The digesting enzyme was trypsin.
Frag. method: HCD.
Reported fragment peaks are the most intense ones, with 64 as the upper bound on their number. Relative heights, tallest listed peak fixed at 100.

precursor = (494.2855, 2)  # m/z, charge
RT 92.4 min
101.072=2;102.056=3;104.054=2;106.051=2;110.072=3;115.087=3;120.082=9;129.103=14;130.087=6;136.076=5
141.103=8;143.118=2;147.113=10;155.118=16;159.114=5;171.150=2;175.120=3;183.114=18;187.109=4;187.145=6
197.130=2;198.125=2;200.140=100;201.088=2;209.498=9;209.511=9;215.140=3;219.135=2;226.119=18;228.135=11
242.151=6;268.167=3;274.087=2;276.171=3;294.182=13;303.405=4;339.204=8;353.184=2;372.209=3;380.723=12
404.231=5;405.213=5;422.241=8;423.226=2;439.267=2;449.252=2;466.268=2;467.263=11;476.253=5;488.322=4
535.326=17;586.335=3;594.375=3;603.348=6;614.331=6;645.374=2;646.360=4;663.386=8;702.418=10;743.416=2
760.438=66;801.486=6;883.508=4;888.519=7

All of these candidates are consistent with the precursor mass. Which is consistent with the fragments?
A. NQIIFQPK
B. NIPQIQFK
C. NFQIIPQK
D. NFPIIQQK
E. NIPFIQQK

B
b and y ions that find a matching peak: 1 for A, 9 for B, 1 for C, 1 for D and 5 for E.

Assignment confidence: confident
Peak assignments: Q immonium (101.072) | F immonium (120.082) | y(1)-18 (129.103) | y(1)-17 (130.087) | y(1) (147.113) | int(PQ-28) (198.125) | a(2) (200.140) | int(PQ) (226.119) | b(2) (228.135) | int(QI) (242.151) | y(4)(2+) (268.167) | y(2)-18 (276.171) | y(2) (294.182) | int(IPQ) (339.204) | y(6)-17(2+) (372.209) | y(6)(2+) (380.723) | y(3)-18 (404.231) | y(3)-17 (405.213) | y(3) (422.241) | int(PQIQ) (467.263) | y(4) (535.326) | int(PQIQF) (614.331) | y(5)-17 (646.360) | y(5) (663.386) | y(6)-17 (743.416) | y(6) (760.438)